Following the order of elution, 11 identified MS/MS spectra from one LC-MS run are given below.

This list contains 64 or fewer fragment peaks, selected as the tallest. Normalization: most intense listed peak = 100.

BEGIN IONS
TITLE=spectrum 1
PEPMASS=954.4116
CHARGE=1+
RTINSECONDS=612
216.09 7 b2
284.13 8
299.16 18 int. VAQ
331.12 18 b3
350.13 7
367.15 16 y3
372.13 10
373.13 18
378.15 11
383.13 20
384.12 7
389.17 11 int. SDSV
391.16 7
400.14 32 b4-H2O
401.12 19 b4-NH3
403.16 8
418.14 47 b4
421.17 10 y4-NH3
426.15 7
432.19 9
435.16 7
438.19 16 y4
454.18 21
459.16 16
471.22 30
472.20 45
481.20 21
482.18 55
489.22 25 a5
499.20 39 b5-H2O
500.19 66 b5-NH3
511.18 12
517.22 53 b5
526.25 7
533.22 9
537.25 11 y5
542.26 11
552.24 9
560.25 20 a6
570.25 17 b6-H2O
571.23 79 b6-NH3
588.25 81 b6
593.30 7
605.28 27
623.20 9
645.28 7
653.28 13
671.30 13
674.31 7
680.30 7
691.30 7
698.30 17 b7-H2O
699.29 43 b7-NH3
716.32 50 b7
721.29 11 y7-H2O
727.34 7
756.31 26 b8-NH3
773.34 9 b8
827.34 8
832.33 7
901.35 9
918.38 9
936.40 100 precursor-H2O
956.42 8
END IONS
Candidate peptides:
  QSDSVAQGY (confident, 99%)
PTMs: none
Chemical formula: C39H59N11O17
Bonds covered: 7 of 8
Protein: Isocitrate dehydrogenase [NADP] cytoplasmic (IDH1, O75874)
Location: 277-285
Measured neutral mass: 953.404 Da
Residues the ladder does not order: Q1-S2

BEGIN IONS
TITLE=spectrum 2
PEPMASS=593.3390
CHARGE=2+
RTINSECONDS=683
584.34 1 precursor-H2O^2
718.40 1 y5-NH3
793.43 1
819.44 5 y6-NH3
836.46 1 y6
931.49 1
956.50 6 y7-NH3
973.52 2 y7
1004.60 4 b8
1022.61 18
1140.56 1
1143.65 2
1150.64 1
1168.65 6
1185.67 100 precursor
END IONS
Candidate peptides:
  VLHTLRQRY (probable, 90%)
PTMs: none
Chemical formula: C53H88N18O13
Bonds covered: 3 of 8
Protein: Unconventional myosin-XVIIIa (MYO18A, Q92614)
Location: 421-429
Measured neutral mass: 1184.663 Da
Residues the ladder does not order: V1-L2, T4-R8

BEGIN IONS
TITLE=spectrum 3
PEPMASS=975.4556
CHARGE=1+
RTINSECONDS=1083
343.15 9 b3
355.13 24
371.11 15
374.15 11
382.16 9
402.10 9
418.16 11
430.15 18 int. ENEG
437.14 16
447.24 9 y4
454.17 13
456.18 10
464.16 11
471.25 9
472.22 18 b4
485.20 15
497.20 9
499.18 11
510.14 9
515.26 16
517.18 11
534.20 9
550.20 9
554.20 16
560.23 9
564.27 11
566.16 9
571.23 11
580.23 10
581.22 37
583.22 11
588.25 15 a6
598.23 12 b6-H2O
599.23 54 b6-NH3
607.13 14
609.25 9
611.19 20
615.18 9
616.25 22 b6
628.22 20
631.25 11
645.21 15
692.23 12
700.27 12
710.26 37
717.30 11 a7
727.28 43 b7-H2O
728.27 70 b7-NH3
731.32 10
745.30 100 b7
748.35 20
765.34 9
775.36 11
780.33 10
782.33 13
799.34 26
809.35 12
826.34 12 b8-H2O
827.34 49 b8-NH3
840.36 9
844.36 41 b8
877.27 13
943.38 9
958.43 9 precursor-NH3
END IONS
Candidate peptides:
  VENEGSEVL (confident, 99%)
PTMs: none
Chemical formula: C40H66N10O18
Bonds covered: 6 of 8
Protein: DENN domain-containing protein 4B (DENND4B, O75064)
Location: 1280-1288
Measured neutral mass: 974.448 Da
Residues the ladder does not order: V1-N3

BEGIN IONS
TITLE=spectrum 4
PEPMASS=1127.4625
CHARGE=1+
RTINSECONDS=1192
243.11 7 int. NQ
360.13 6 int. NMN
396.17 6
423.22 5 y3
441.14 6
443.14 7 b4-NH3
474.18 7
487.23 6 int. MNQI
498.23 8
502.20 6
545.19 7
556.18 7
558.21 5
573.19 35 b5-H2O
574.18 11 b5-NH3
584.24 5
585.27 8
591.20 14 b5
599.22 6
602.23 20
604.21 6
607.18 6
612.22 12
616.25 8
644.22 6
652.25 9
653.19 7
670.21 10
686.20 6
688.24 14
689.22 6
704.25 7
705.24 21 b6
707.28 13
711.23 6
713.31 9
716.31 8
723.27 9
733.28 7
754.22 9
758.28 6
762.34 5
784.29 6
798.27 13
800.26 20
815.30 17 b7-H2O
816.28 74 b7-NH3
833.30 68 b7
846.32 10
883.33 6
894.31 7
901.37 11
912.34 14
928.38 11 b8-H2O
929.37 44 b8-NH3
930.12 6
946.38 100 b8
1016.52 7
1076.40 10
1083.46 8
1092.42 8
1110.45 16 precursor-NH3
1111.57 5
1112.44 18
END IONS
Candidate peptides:
  ETDNMNQIY (confident, 99%)
PTMs: none
Chemical formula: C46H70N12O19S
Bonds covered: 4 of 8
Protein: Serine/threonine-protein phosphatase 5 (PPP5C, P53041)
Location: 305-313
Measured neutral mass: 1126.455 Da
Residues the ladder does not order: E1-M5

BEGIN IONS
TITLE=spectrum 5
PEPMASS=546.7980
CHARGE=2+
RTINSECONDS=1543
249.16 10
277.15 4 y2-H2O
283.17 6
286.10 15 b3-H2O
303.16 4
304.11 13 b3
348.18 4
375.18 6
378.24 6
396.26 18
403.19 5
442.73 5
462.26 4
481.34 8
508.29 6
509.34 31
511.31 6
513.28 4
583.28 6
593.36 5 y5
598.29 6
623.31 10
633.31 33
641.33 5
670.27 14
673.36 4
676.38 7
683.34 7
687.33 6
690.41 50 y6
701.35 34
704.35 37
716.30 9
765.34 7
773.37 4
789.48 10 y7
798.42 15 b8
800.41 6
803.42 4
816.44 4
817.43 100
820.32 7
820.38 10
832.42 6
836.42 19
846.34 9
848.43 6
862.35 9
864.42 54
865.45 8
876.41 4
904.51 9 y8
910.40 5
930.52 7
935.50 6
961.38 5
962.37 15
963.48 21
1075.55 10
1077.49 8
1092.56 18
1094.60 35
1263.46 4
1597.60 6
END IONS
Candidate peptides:
  TSDVPGKLIY (probable, 90%)
PTMs: none
Chemical formula: C50H81N11O16
Bonds covered: 5 of 9
Protein: Integrin beta-2 (ITGB2, P05107)
Location: 521-530
Measured neutral mass: 1091.581 Da
Residues the ladder does not order: T1-S2, G6-L8, I9-Y10

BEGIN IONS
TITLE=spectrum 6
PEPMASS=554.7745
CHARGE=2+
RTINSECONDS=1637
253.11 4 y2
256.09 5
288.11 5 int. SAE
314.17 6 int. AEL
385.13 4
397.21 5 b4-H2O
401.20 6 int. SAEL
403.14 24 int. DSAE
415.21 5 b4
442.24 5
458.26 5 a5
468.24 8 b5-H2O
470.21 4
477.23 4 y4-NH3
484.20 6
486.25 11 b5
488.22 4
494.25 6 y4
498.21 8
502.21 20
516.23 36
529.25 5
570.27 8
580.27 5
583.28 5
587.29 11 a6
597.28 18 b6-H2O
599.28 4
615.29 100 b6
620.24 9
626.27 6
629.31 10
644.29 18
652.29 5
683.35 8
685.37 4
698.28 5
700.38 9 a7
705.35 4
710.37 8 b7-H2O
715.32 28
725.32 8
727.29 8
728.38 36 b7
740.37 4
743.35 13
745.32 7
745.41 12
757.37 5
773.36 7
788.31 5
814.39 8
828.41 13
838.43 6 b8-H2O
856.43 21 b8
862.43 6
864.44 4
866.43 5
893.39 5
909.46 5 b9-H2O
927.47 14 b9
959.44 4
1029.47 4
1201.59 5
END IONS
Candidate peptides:
  VIDSAELQAY (confident, 99%)
PTMs: none
Chemical formula: C49H77N11O18
Bonds covered: 6 of 9
Protein: DNA-dependent protein kinase catalytic subunit (PRKDC, P78527)
Location: 3433-3442
Measured neutral mass: 1107.534 Da
Residues the ladder does not order: V1-S4

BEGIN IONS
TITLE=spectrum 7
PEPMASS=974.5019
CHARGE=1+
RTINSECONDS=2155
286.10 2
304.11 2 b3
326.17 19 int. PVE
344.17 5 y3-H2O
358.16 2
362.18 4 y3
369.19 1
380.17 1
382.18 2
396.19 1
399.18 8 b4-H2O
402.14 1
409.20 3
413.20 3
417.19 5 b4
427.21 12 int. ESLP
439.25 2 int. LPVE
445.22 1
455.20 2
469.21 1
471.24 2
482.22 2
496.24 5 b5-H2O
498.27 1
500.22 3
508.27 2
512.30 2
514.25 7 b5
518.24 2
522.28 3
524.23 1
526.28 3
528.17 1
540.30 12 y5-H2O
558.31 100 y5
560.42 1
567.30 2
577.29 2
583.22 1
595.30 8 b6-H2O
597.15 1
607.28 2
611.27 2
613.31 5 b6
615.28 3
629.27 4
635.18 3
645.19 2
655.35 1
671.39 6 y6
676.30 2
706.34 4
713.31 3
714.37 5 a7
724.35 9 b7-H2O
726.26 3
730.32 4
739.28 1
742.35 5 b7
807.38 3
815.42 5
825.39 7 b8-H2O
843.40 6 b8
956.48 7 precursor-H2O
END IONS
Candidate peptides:
  SESLPVETL (confident, 99%)
PTMs: none
Chemical formula: C42H71N9O17
Bonds covered: 6 of 8
Protein: Pre-B-cell leukemia transcription factor-interacting protein 1 (PBXIP1, Q96AQ6)
Location: 16-24
Measured neutral mass: 973.495 Da
Residues the ladder does not order: S1-S3

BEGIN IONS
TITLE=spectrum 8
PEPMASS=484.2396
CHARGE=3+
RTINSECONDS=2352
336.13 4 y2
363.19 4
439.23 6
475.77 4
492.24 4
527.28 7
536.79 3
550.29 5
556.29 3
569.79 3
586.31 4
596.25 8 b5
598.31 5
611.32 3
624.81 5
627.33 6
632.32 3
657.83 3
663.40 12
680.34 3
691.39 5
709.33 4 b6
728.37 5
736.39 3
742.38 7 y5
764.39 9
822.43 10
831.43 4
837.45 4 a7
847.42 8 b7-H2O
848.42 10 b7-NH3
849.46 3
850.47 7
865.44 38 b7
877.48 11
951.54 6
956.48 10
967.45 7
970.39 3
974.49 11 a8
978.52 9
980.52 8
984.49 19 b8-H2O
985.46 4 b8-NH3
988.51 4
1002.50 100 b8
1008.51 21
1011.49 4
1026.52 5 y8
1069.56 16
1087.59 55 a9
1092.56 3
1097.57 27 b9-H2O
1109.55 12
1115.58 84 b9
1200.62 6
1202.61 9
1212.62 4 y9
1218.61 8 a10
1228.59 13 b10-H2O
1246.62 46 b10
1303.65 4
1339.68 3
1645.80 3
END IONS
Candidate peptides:
  HTWNGIRHLMW (confident, 99%)
PTMs: none
Chemical formula: C67H95N21O14S
Bonds covered: 8 of 10
Protein: Succinate dehydrogenase cytochrome b560 subunit, mitochondrial (SDHC, Q99643)
Location: 127-137
Measured neutral mass: 1449.697 Da
Residues the ladder does not order: H1-T2, N4-G5

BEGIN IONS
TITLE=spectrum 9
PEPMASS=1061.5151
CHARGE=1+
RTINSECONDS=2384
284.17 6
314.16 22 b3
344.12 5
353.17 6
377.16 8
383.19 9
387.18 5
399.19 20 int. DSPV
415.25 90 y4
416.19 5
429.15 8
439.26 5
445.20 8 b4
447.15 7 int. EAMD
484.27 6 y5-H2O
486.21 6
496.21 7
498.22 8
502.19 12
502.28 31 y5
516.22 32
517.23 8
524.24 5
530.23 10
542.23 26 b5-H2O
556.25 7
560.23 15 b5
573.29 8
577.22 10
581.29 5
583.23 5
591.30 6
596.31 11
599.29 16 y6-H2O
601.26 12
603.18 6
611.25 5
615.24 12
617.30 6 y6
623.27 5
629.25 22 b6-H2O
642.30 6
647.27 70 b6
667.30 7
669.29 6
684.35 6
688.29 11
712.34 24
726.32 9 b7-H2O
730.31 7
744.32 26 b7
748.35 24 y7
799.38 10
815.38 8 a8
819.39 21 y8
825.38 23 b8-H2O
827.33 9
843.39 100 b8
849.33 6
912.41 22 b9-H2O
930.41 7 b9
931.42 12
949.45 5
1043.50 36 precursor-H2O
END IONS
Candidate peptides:
  LEAMDSPVSL (confident, 99%)
PTMs: none
Chemical formula: C45H76N10O17S
Bonds covered: 8 of 9
Protein: Isthmin-2 (ISM2, Q6H9L7)
Location: 435-444
Measured neutral mass: 1060.508 Da
Residues the ladder does not order: L1-E2

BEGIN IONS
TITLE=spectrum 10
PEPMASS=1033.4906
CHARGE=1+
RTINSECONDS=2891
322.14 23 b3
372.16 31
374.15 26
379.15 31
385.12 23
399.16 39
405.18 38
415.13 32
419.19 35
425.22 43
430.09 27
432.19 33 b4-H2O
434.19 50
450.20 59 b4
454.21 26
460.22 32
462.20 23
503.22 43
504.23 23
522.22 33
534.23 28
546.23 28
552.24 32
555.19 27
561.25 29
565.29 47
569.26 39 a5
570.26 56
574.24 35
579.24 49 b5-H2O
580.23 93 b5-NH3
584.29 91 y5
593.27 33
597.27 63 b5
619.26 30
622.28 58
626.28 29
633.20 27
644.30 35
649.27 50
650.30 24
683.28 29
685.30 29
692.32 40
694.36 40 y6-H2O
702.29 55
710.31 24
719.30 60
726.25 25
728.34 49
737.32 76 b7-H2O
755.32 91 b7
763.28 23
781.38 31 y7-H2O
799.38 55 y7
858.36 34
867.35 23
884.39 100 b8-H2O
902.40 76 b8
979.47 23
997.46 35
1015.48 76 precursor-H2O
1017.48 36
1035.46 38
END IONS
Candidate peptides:
  YASQFGTFL (confident, 99%)
PTMs: none
Chemical formula: C50H68N10O14
Bonds covered: 6 of 8
Protein: Myotubularin-related protein 9 (MTMR9, Q96QG7)
Location: 430-438
Measured neutral mass: 1032.483 Da
Residues the ladder does not order: Y1-A2, G6-T7

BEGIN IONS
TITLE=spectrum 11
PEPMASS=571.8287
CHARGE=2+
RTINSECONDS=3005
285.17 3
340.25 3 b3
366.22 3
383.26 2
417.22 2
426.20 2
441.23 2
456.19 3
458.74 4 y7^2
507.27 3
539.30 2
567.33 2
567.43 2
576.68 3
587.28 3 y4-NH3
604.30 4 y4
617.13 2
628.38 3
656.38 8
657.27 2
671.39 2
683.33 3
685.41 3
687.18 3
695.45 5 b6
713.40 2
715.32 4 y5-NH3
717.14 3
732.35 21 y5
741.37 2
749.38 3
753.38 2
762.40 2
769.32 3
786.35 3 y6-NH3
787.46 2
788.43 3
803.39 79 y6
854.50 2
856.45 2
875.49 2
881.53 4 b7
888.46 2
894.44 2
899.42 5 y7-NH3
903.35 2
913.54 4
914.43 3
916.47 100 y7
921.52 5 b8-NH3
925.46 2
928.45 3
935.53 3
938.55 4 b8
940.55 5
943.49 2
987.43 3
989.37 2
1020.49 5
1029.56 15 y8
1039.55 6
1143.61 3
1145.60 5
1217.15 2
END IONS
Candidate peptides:
  LLLAQRWGW (confident, 99%)
PTMs: none
Chemical formula: C56H83N15O11
Bonds covered: 8 of 8
Protein: Dol-P-Man:Man(5)GlcNAc(2)-PP-Dol alpha-1,3-mannosyltransferase (ALG3, Q92685)
Location: 188-196
Measured neutral mass: 1141.643 Da
Residues the ladder does not order: none

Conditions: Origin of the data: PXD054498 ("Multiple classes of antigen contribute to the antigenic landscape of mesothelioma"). Source species: Homo sapiens. Pleural effusion cells lysed; HLA class I complexes immunoprecipitated with W6/32 on Protein A resin, eluted with 10% acetic acid, filtered through a 5 kDa cutoff; Evosep One Whisper 20 SPD, timsTOF Pro 2 DDA with iRT peptides. These peptides were analyzed without prior protease digestion. Mass spectrometer: Bruker Daltonics timsTOF series.